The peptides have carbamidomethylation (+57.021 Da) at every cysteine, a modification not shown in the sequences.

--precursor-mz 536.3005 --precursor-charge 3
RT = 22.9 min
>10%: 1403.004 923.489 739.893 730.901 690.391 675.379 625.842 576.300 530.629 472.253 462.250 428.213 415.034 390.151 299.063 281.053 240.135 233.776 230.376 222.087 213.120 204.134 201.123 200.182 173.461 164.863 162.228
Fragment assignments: 204.134 (y2), 240.135 (b2-H2O), 462.250 (y9++), 530.629 (precursor-NH3+++), 576.300 (y6), 625.842 (y13++), 675.379 (y14++), 730.901 (b15++), 739.893 (y15++), 923.489 (y9)
Leading candidate: KEVAGAKPHITAAEGK
Estimated probability: 90%
Other possibilities: none
Mass error: -2.6 ppm | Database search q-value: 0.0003 | Precursor neutral mass: 1605.880 Da

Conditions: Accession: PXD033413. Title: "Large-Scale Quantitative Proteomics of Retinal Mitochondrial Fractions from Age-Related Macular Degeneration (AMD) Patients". Sample organism: Homo sapiens. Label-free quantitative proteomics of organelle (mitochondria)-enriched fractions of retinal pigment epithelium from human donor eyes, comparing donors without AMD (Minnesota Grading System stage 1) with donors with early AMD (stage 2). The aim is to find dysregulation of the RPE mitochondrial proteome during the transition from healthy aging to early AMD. Proteins were cut into peptides with trypsin. Data acquired on Orbitrap Fusion Lumos.